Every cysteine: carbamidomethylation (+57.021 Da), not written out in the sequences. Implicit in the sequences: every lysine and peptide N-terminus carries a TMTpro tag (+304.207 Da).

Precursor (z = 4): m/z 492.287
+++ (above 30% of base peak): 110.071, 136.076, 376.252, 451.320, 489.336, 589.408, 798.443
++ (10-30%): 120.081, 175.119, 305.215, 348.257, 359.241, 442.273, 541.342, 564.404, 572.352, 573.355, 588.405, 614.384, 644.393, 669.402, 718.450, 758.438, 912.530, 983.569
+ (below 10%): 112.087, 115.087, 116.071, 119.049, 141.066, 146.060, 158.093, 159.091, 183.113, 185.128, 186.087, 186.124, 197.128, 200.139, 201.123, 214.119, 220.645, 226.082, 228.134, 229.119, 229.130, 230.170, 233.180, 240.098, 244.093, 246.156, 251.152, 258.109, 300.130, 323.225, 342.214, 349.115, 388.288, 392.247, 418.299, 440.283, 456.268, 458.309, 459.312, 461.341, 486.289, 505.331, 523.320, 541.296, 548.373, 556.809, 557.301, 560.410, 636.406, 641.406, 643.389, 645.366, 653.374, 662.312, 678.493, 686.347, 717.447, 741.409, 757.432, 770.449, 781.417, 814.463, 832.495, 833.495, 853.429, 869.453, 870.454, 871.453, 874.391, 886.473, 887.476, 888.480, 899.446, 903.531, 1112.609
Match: HVQELAEQLYK (confident, 99%)
Elemental formula: C77[13C]14H146N18[15N]4O25 | Matched intensity: 32% | Protein: SET binding factor 1 (Sbf1, M0RAP5) | Taxon: Rattus norvegicus | Observed mass: 1965.119 Da | Order not shown by the fragments: A6-L9
Annotated peaks: {"110.071": "imm. H", "136.076": "imm. Y", "305.215": "tag ion", "442.273": "b1", "451.320": "y1", "456.268": "b5^2", "541.342": "b2", "614.384": "y2", "641.406": "a3", "669.402": "b3", "770.449": "a4", "781.417": "b4-NH3", "798.443": "b4", "983.569": "precursor^2"}

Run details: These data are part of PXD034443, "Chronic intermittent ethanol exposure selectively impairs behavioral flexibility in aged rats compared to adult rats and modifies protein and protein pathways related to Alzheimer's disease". Source species: Rattus norvegicus. The sample: material: hippocampus; time: young adult (8 weeks old at start); tmt mix: ethanol gavage and water gavage rats; fraction: 3. Protein cleavage by trypsin. The instrument in this experiment was Q Exactive HF.